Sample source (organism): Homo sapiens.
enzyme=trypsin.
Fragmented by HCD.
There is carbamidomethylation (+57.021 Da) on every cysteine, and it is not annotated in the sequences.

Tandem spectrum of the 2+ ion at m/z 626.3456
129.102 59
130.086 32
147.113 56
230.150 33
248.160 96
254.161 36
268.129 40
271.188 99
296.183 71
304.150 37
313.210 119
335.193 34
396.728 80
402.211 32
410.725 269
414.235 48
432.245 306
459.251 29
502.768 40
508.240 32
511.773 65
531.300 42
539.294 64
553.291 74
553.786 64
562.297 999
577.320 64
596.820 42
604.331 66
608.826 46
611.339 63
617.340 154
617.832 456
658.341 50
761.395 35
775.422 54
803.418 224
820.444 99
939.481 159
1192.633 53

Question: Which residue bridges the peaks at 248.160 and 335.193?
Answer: Measured gap 87.033 versus residue mass 87.032: a match to serine (S).

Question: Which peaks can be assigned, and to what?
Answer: 147.113 is y1, 248.160 is y2, 335.193 is y3, 432.245 is y4, 658.341 is y6, 939.481 is y9, 313.210 is b2, 820.444 is b7, 410.725 is b7++, 459.251 is b8++, 502.768 is b9++, 553.291 is b10++, 129.102 is y1-H2O, 130.086 is y1-NH3, 230.150 is y2-H2O, 414.235 is y4-H2O, 539.294 is y10-H2O++, 296.183 is b2-NH3, 577.320 is b5-NH3, 803.418 is b7-NH3, 402.211 is b7-NH3++, 617.340 is parent-H2O++, 617.832 is parent-NH3++, 254.161 is int(RP), 508.240 is int(PPSPE)

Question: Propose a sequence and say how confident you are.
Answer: RRPPSPEPSTK (confidence 0.99)

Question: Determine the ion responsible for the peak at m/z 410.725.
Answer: At m/z 410.725 the ion is b7++, which denotes the first 7 residues (RRPPSPE), charge 2+.

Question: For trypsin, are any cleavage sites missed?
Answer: Cleavage did not occur after R1; the total is 1.

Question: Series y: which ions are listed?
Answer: y1, y2, y3, y4, y6 and y9.

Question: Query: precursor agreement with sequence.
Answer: +2.8 ppm, based on a calculated m/z of 626.3438.